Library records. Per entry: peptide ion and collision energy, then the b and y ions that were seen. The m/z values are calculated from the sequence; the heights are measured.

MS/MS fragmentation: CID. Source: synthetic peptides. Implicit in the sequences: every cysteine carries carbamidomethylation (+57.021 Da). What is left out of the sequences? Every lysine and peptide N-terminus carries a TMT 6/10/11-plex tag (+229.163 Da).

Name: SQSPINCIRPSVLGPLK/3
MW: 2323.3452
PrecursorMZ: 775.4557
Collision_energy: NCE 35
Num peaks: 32
317.202 9 b1
376.276 40 y1
445.261 19 b2
489.360 7 y2
520.339 2 y8++
532.293 26 b3
586.413 26 y3
598.390 9 y9++
629.346 16 b4
643.434 100 y4
654.932 7 y10++
734.947 5 y11++
735.390 14 b11++
742.430 28 b5
756.518 33 y5
784.924 42 b12++
791.969 7 y12++
841.466 16 b13++
848.511 5 y13++
855.586 14 y6
856.473 16 b6
869.977 49 b14++
897.037 65 y14++
918.504 14 b15++
940.553 42 y15++
942.619 5 y7
975.046 28 b16++
1004.582 26 y16++
1016.503 12 b7
1039.671 60 y8
1129.587 12 b8
1285.688 2 b9

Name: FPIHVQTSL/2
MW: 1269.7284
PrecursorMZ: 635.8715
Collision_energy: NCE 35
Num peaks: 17
219.134 1 y2
320.182 2 y3
362.721 35 b4++
377.239 7 b1
412.255 22 b5++
448.240 11 y4
474.291 1 b2
476.284 100 b6++
526.808 54 b7++
547.309 7 y5
570.324 39 b8++
587.375 26 b3
684.367 10 y6
724.434 35 b4
823.503 46 b5
894.504 5 y8
951.561 5 b6

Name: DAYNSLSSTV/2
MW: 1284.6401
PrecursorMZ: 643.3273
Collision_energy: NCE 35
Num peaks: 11
219.134 17 y2
306.166 8 y3
393.198 25 y4
506.282 17 y5
579.298 25 b3
593.314 67 y6
693.341 8 b4
780.373 8 b5
893.457 100 b6
980.489 42 b7
1067.521 50 b8

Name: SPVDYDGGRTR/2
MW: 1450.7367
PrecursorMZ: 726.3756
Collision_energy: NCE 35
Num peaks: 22
273.659 6 y5++
276.167 2 y2
317.202 11 b1
412.704 1 y7++
414.255 2 b2
432.268 8 y3
489.289 1 y4
513.323 3 b3
546.311 46 y5
568.278 8 y10++
588.796 5 b9++
628.350 100 b4
639.320 18 b10++
661.338 4 y6
791.414 3 b5
824.401 32 y7
906.441 59 b6
939.428 1 y8
1020.484 18 b8
1135.549 5 y10
1176.585 3 b9
1277.632 17 b10

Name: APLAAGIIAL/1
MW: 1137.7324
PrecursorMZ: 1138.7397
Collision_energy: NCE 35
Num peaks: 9
398.260 2 b2
511.344 8 b3
582.381 17 b4
653.418 20 b5
710.440 36 b6
823.524 83 b7
838.540 17 y9
936.608 100 b8
1007.645 73 b9

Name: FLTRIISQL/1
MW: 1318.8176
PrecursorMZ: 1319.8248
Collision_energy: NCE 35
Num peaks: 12
377.239 8 b1
490.323 21 b2
573.361 5 y5
591.370 19 b3
729.462 10 y6
747.471 41 b4
830.509 11 y7
860.556 15 b5
943.594 9 y8
973.640 16 b6
1060.672 38 b7
1188.730 100 b8

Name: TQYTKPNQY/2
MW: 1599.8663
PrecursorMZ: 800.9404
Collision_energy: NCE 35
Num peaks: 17
310.140 2 y2
331.218 10 b1
424.183 1 y3
459.276 19 b2
521.235 15 y4
540.826 57 b5++
589.353 3 b6++
622.340 20 b3
646.374 46 b7++
710.403 100 b8++
723.387 17 b4
878.493 18 y5
979.541 21 y6
1080.645 42 b5
1142.604 17 y7
1270.663 13 y8
1291.741 2 b7

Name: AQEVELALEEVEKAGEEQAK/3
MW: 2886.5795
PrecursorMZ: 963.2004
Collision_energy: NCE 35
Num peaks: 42
301.207 12 b1
376.276 35 y1
417.232 2 y5++
429.266 19 b2
447.313 19 y2
558.308 60 b3
575.371 31 y3
657.377 40 b4
659.890 88 y8++
704.414 44 y4
724.411 25 y9++
773.946 38 y10++
786.419 81 b5
833.457 17 y5
838.467 52 y11++
890.478 100 y6
899.504 77 b6
902.988 38 y12++
964.043 12 b13++
970.541 48 b7
995.049 44 y14++
999.562 96 b14++
1028.072 38 b15++
1051.591 50 y15++
1083.625 40 b8
1092.594 81 b16++
1116.112 44 y16++
1157.115 50 b17++
1165.646 56 y17++
1212.667 33 b9
1221.144 56 b18++
1230.168 15 y18++
1256.663 42 b19++
1294.197 17 y19++
1318.773 19 y8
1341.710 31 b10
1440.778 12 b11
1447.816 17 y9
1546.884 6 y10
1569.821 23 b12
1675.927 6 y11
1804.969 4 y12

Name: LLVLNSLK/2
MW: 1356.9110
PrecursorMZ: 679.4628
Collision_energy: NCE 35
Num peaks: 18
343.254 27 b1
345.721 15 y4++
376.276 100 y1
402.263 3 y5++
451.797 3 y6++
456.338 43 b2
489.360 44 y2
508.339 9 y7++
555.407 65 b3
576.392 49 y3
668.491 39 b4
690.435 43 y4
782.534 23 b5
803.519 47 y5
869.566 47 b6
902.587 55 y6
982.650 40 b7
1015.671 89 y7

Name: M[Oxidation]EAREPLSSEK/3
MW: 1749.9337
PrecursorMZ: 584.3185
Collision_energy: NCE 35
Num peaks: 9
376.276 19 y1
505.318 12 y2
506.248 12 b2
592.350 19 y3
623.354 100 y9++
623.819 81 b9++
679.382 44 y4
688.340 25 b10++
889.519 38 y6

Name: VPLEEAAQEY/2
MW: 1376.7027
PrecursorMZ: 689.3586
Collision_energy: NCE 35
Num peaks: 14
311.124 21 y2
329.239 43 b1
439.182 21 y3
510.219 14 y4
539.375 14 b3
581.257 21 y5
668.418 50 b4
710.299 7 y6
797.461 29 b5
839.342 7 y7
868.498 64 b6
939.535 93 b7
1049.479 43 y9
1067.593 100 b8

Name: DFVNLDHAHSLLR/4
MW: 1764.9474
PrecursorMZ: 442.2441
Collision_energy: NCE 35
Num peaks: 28
201.147 1 y3++
209.131 1 y5+++
244.663 2 y4++
278.496 5 y7+++
288.203 6 y2
316.839 1 y8+++
345.197 5 b1
348.711 6 y6++
354.533 7 y9+++
392.548 24 y10+++
401.287 3 y3
417.241 16 y7++
425.570 1 y11+++
426.886 12 b9+++
455.896 1 b10+++
474.754 36 y8++
488.319 7 y4
492.266 65 b2
493.591 19 b11+++
531.296 37 y9++
571.296 5 b8++
588.318 100 y10++
591.334 20 b3
625.378 2 y5
639.825 5 b9++
696.415 1 y6
705.377 13 b4
933.488 1 b6

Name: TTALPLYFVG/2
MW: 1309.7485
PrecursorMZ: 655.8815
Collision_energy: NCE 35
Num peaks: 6
322.176 29 y3
616.387 71 b4
695.376 57 y6
826.524 29 b6
989.587 100 b7
1136.655 43 b8